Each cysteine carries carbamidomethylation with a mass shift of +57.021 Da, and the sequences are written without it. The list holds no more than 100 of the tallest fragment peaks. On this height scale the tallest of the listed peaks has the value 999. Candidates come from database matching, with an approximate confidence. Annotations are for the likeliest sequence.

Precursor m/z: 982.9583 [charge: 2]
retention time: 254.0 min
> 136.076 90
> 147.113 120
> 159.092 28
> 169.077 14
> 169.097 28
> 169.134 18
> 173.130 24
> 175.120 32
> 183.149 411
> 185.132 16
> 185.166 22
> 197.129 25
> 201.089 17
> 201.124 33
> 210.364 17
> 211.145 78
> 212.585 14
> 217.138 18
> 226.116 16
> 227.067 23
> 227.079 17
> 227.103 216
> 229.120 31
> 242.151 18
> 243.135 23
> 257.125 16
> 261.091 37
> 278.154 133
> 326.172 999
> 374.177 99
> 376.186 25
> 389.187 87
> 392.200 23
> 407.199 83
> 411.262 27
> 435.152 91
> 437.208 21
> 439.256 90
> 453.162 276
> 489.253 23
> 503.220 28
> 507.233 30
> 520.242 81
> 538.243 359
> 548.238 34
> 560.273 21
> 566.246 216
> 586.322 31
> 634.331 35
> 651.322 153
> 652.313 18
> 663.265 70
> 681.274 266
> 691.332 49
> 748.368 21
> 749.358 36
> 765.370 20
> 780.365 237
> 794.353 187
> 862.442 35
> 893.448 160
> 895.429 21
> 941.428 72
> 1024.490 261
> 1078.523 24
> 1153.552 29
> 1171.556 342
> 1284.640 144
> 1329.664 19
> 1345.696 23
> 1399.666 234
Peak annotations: 326.17 (int PID), 183.15 (int PI-CO), 538.24 (y(4)+), 1171.56 (y(9)+), 453.16 (b(4)+), 681.27 (b(6)+), 1024.49 (y(8)+), 780.37 (y(6)+), 1399.67 (y(11)+), 566.25 (b(5)+), 227.10 (int EP), 794.35 (b(7)+), 893.45 (y(7)+), 651.32 (y(5)+), 1284.64 (y(10)+), 278.15 (y(2)+), 147.11 (y(1)+), 374.18 (int MIE), 435.15 (b(4)-H2O+), 439.26 (int PIDL), 389.19 (y(3)-H2O+), 407.20 (y(3)+), 211.15 (int PI), 941.43 (b(8)+), 663.27 (b(6)-H2O+), 691.33 (y(11)-H2O++), 261.09 (int ME), 548.24 (b(5)-H2O+), 201.12 (int ID-CO), 229.12 (int ID), 586.32 (int PIDLF), 1153.55 (y(9)-H2O+), 503.22 (int EIME), 376.19 (int DLF), 243.14 (int IE), 227.07 (b(2)+), 392.20 (int LFM), 748.37 (y(12)-NH3++)
Ranked matches:
  [Gln->pyro-Glu]-QDEPIDLFMIEIMEMK (98%)
Theoretical neutral mass: 1963.8981 Da
Explained intensity: 87%
Protein match: T-complex protein 1 subunit zeta (CCT6A, P40227)
Position in protein: 182-197
Neutral mass: 1963.902 Da

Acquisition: The sample material stems from Homo sapiens. Experimental condition: material: high-grade serous ovarian tumour tissue; clinical group: high-grade serous ovarian cancer. Protein cleavage by trypsin. Fragmentation used: HCD.